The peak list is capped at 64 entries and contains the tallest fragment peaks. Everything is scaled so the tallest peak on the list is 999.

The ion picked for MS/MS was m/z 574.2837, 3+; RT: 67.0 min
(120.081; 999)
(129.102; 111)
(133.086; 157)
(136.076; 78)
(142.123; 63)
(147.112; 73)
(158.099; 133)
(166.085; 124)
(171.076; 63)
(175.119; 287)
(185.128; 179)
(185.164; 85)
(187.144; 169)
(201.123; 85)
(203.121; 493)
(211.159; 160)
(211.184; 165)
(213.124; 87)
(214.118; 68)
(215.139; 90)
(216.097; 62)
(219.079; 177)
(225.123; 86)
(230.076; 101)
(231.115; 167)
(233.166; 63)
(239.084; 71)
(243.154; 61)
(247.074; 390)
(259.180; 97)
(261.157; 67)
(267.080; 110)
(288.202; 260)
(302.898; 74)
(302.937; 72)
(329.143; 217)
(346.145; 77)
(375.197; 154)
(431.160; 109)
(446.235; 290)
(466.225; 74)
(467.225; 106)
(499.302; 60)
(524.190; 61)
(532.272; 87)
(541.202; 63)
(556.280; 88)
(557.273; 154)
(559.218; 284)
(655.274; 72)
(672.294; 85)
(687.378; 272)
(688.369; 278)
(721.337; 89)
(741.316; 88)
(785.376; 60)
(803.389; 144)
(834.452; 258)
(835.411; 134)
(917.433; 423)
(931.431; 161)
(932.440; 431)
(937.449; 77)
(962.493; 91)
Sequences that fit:
1. (ac)-QMEQISQFLQAAER, 0.90
Intensity explained: 34%
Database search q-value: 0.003
Assignments: {"120.081": "immonium F", "171.076": "b1", "175.119": "y1", "375.197": "y3", "431.160": "b3", "446.235": "y4", "541.202": "b4-18", "556.280": "y5-18", "557.273": "y5-17", "559.218": "b4", "655.274": "b5-17", "672.294": "b5", "687.378": "y6", "741.316": "b6-18", "834.452": "y7", "962.493": "y8"}

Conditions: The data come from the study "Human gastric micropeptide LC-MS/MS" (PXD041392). Organism(s): Homo sapiens. Experimental condition: extract: 3-10 kDa ultrafiltration fraction. Digestion was done with trypsin. Instrument and fragmentation method: Orbitrap Fusion Lumos, HCD.